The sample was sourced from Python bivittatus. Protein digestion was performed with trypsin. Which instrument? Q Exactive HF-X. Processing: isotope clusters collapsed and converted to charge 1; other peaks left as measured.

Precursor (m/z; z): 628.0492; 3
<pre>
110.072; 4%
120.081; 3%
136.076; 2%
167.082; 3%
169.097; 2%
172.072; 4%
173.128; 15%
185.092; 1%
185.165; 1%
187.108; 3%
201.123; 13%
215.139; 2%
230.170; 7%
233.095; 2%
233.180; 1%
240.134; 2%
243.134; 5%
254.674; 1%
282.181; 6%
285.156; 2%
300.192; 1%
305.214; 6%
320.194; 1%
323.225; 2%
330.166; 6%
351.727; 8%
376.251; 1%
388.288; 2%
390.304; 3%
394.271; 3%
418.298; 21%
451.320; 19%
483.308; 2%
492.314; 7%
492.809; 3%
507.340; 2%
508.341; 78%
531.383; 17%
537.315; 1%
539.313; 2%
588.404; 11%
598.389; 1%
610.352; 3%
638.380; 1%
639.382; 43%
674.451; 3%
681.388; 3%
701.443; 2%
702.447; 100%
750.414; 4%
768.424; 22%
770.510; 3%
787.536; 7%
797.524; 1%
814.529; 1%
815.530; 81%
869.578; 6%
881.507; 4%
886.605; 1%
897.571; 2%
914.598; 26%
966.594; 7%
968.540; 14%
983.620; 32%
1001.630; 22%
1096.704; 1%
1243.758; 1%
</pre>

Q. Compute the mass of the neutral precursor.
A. Taking the proton mass 1.00728 off the m/z and then multiplying by 3 gives 1881.126 Da.

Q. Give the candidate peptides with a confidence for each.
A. [+304.2071]-ILGNLVSLEMGK[+304.2071]
Conf.: secure

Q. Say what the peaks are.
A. y1 = 451.320, y2 = 508.341, y2++ = 254.674, y3 = 639.382, y3++ = 320.194, y4 = 768.424, y5 = 881.507, y6 = 968.540, b1 = 418.298, b2 = 531.383, b3 = 588.404, b4 = 702.447, b5 = 815.530, b6 = 914.598, b7 = 1001.630, b9 = 1243.758, y4-H2O = 750.414, b5-H2O = 797.524, b6-NH3 = 897.571, b7-H2O = 983.620, b8-H2O = 1096.704, a1 = 390.304, a4 = 674.451, a5 = 787.536, a6 = 886.605, VS-H2O internal = 169.097, GN internal = 172.072, SL-CO internal = 173.128, VS internal = 187.108, SL internal = 201.123, LE-CO internal = 215.139, LE internal = 243.134, LVS-H2O internal = 282.181, LGN internal = 285.156, LVS internal = 300.192, SLE internal = 330.166, cleaved tag = 305.214

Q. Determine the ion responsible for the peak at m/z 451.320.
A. The peak at m/z 451.320 comes from y1, that is, the last residue (K), charge 1+.

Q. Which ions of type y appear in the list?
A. y1, y2, y3, y4, y5 and y6.

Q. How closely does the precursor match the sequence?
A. m/z (calc) = 628.0491; error = +0.2 ppm.